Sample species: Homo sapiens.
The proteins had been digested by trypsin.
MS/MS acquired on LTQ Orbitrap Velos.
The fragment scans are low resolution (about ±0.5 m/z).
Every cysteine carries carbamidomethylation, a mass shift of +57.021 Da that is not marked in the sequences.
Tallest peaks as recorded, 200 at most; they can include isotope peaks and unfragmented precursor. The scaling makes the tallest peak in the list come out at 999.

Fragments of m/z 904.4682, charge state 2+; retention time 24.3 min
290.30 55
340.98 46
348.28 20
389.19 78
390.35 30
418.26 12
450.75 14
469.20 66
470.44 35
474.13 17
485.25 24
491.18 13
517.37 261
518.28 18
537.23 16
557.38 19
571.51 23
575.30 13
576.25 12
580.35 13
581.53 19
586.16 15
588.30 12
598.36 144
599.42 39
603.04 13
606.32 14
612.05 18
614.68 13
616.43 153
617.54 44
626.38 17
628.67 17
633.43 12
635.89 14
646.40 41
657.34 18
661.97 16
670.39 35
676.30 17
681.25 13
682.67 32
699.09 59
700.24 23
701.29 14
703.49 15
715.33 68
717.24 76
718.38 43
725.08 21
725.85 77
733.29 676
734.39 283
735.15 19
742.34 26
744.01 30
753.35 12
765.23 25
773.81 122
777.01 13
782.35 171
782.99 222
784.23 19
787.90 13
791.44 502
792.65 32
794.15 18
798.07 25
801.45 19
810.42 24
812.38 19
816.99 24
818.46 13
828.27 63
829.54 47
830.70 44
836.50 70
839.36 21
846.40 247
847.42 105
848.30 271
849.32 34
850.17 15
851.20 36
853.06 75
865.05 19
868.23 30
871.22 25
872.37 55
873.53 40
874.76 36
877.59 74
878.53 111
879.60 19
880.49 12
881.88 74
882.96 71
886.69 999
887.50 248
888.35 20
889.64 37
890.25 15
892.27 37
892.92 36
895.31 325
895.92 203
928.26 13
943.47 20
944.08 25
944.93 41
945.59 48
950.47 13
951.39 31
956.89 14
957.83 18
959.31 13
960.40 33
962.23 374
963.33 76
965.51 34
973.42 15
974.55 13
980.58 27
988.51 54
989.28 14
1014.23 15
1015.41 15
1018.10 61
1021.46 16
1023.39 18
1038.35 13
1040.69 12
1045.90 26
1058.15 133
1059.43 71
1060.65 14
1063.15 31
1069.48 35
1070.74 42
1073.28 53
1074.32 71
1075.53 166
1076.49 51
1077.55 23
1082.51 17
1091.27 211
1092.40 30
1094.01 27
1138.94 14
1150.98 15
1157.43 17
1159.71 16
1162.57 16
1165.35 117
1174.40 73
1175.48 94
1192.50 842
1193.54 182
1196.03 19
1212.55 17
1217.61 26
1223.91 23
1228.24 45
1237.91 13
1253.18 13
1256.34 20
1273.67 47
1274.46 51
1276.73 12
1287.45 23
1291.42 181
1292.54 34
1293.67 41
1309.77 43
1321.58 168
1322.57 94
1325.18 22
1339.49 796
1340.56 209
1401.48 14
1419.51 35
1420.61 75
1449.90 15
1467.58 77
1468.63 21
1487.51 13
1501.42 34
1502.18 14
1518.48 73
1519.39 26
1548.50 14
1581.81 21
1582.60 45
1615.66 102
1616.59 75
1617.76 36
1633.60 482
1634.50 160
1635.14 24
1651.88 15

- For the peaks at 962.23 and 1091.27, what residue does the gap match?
  Delta = 129.04; match: glutamate (E) (residue mass 129.04).

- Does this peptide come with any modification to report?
  No modifications to list.

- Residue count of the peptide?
  15 residues long.

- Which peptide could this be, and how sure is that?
  LLNKFTENDSEKVDR
Match probability: 0.99

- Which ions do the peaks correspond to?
  389.19 (y3+); 517.37 (y4+); 733.29 (y6+); 848.30 (y7+); 962.23 (y8+); 1091.27 (y9+); 1192.50 (y10+); 1339.49 (y11+); 1467.58 (y12+); 791.44 (y13++); 340.98 (b3+); 469.20 (b4+); 616.43 (b5+); 717.24 (b6+); 846.40 (b7+); 960.40 (b8+); 1075.53 (b9+); 1291.42 (b11+); 1419.51 (b12+); 1633.60 (b14+); 715.33 (y6-H2O+); 1074.32 (y9-NH3+); 1174.40 (y10-H2O+); 1175.48 (y10-NH3+); 1321.58 (y11-H2O+); 782.35 (y13-H2O++); 598.36 (b5-H2O+); 828.27 (b7-H2O+); 943.47 (b8-NH3+); 1274.46 (b11-NH3+); 1615.66 (b14-H2O+); 895.31 (prec-H2O++); 518.28 (y4+ isotope); 617.54 (b5+ isotope); 718.38 (b6+ isotope); 734.39 (y6+ isotope); 847.42 (b7+ isotope); 849.32 (y7+ isotope); 963.33 (y8+ isotope); 1076.49 (b9+ isotope); 1092.40 (y9+ isotope); 1193.54 (y10+ isotope); 1292.54 (b11+ isotope); 1322.57 (y11-H2O+ isotope); 1340.56 (y11+ isotope); 1468.63 (y12+ isotope); 1634.50 (b14+ isotope)

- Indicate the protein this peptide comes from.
  Beta-catenin-like protein 1 (CTNNBL1, Q8WYA6), residues 426 to 440.

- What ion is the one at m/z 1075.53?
  m/z 1075.53 is identified as b9+, representing the first 9 residues (LLNKFTEND), charge 1+.

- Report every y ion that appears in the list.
  y3, y4, y6, y7, y8, y9, y10, y11, y12 and y13.